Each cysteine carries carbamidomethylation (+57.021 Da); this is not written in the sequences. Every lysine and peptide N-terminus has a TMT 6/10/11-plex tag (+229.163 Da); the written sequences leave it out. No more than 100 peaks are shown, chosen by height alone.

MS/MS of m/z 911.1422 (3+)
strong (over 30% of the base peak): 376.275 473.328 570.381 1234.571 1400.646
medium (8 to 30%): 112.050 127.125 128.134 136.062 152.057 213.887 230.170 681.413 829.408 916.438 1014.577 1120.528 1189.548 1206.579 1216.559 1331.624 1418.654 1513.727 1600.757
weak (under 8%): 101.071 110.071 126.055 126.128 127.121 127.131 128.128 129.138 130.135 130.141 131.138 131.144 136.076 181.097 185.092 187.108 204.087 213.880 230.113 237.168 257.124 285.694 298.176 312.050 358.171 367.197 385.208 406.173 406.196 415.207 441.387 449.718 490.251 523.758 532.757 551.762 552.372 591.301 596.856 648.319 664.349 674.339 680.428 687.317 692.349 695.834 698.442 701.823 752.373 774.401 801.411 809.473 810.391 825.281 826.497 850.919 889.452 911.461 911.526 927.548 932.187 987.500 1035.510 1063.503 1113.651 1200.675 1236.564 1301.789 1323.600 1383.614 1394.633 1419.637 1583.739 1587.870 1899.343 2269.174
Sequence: METTHSFGNPSISVSTQQPPK
Certainty: 99%
Modifications: only the fixed ones
Theoretical neutral mass: 2730.4053 Da
Matched intensity: 80%
Cleavages seen: 19 of 20
From protein: Lipoma-preferred partner (LPP, Q93052)
Location: 23-43
Organism: Homo sapiens
Interpreted peaks: {"101.071": "imm(Q)", "110.071": "imm(H)", "126.128": "reporter ion", "127.121": "reporter ion", "127.125": "reporter ion", "127.131": "reporter ion", "128.128": "reporter ion", "128.134": "reporter ion", "129.138": "reporter ion", "130.135": "reporter ion", "130.141": "reporter ion", "131.138": "reporter ion", "131.144": "reporter ion", "185.092": "internal-PS", "187.108": "internal-SV", "230.113": "internal-TQ", "230.170": "intact tag", "237.168": "y2 2+", "257.124": "internal-QQ", "285.694": "y3 2+", "298.176": "internal-PSI", "358.171": "internal-TQQ", "376.275": "y1", "385.208": "internal-PSIS", "406.173": "internal-SFGN", "415.207": "b5 2+", "449.718": "b6-H2O 2+", "473.328": "y2", "490.251": "b2", "551.762": "b8-H2O 2+", "552.372": "y3-H2O", "570.381": "y3", "591.301": "b3", "664.349": "a4", "674.339": "b4-H2O", "680.428": "y4-H2O", "681.413": "y4-NH3", "692.349": "b4", "698.442": "y4", "801.411": "a5", "809.473": "y5-NH3", "826.497": "y5", "829.408": "b5", "850.919": "b14-NH3 2+", "916.438": "b6", "927.548": "y6", "1014.577": "y7", "1035.510": "a7", "1063.503": "b7", "1113.651": "y8", "1120.528": "b8", "1200.675": "y9", "1206.579": "a9", "1216.559": "b9-H2O", "1234.571": "b9", "1331.624": "b10", "1400.646": "b11-H2O", "1418.654": "b11", "1513.727": "b12-H2O", "1600.757": "b13-H2O"}

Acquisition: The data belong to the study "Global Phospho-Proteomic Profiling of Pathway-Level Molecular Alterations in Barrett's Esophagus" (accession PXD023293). The sample under study is from Homo sapiens. Conditions of this sample: material: esophageal biopsy; multiplexed: Barrett's esophagus, paired adjacent normal and non-Barrett's control biopsies. Digestion: trypsin. Spectra from Q Exactive HF-X. The peak lists were processed by MaxQuant, which moves fragments of known charge to their 1+ m/z.